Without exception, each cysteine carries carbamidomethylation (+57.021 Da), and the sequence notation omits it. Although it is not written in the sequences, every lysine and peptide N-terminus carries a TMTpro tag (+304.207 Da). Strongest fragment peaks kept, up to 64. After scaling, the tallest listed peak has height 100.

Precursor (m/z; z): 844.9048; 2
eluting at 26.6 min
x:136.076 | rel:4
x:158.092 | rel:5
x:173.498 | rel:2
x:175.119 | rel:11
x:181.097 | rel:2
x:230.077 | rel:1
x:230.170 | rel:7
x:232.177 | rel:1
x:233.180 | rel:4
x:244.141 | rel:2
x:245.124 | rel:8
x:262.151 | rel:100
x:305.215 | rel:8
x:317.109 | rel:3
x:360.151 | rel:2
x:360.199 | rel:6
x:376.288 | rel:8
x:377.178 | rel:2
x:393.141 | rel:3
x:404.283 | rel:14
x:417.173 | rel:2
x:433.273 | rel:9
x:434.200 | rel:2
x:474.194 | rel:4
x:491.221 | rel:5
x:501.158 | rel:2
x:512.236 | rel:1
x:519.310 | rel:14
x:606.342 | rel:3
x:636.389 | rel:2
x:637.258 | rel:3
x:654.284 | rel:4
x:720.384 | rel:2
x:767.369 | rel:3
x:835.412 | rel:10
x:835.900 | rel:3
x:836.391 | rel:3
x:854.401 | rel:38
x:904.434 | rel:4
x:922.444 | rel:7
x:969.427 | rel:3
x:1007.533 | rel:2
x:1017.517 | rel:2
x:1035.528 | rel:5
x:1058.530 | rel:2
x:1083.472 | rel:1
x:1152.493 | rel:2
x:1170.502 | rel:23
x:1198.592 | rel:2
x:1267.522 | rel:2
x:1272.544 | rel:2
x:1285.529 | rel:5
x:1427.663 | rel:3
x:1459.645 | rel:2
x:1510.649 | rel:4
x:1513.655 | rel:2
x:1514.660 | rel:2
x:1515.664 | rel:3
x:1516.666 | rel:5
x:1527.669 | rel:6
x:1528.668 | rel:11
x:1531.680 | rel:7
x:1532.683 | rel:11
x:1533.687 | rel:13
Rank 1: VDSNDSLYGGDSR (near certain)
Molecular formula: C63[13C]7H110N18[15N]2O28
Monoisotopic mass: 1687.7974 Da
Mass error: -1.4 ppm
Cleavages seen: 12 of 12
Measured neutral mass: 1687.795 Da
Peak annotations: {"y2": 262.151, "y8": 854.401, "y11": 1170.502, "b1": 404.283, "b2": 519.310, "y1": 175.119, "b5": 835.412, "a1": 376.288, "cleaved tag": 305.215, "y2-NH3": 245.124, "b6": 922.444, "y5": 491.221, "y12": 1285.529, "y1-NH3": 158.092, "b7": 1035.528, "y5-NH3": 474.194, "Imm-Y": 136.076, "y6": 654.284, "b6-H2O": 904.434, "precursor-NH3^2": 836.391, "y7": 767.369, "DSN internal": 317.109, "b11": 1427.663, "y9": 969.427, "y6-NH3": 637.258, "precursor-H2O^2": 835.900, "b3": 606.342, "YGGD internal": 393.141, "b7-H2O": 1017.517, "y2-H2O": 244.141, "b8": 1198.592, "b4": 720.384, "a7": 1007.533, "y11-H2O": 1152.493, "y3-NH3": 360.151, "y4": 434.200, "y4-NH3": 417.173, "y3": 377.178, "y12-H2O": 1267.522, "ND internal": 230.077, "y10": 1083.472}

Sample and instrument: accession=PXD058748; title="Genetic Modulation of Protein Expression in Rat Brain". Sample organism: Rattus norvegicus. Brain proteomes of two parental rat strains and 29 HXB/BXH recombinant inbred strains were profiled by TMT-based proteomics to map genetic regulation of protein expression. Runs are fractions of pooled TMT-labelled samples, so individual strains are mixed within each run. Recorded for this sample: material: whole brain. Cleavage enzyme: trypsin. Acquisition: HCD on Orbitrap Fusion.